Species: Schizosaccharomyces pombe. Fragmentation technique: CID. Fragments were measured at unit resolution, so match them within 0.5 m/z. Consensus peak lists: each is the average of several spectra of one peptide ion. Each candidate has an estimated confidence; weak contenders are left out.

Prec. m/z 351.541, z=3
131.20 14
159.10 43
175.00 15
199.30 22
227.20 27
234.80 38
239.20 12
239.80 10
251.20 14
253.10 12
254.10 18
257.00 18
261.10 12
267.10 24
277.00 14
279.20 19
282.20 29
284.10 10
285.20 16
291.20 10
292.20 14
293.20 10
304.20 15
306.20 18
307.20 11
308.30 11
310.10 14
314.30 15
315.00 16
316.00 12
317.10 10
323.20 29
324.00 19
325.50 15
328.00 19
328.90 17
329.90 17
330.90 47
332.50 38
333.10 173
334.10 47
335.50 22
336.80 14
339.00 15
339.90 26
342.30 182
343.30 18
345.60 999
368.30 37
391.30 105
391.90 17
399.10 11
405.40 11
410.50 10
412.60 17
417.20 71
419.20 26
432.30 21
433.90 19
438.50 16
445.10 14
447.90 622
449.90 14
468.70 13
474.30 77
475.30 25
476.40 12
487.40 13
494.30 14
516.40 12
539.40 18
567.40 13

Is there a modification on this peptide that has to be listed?
No, none to report.

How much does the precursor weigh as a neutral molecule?
1051.601 Da, calculated as (m/z − 1.00728) × 3.

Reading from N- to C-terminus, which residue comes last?
Lysine, written K.

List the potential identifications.
- GTLALEAIHK	0.95

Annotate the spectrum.
y3^2 at 199.30 | y4^2 at 234.80 | y7^2 at 391.30 | y8^2 at 447.90 | b2 at 159.10 | y2-17 at 267.10 | p-18^3 at 345.60

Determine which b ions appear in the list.
b2.

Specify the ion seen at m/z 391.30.
m/z 391.30 is labelled y7^2, which refers to the last 7 residues (ALEAIHK), charge 2+.

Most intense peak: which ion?
The ion p-18^3 accounts for m/z 345.60: the whole peptide after loss of water.

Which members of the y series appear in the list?
y3, y4, y7 and y8.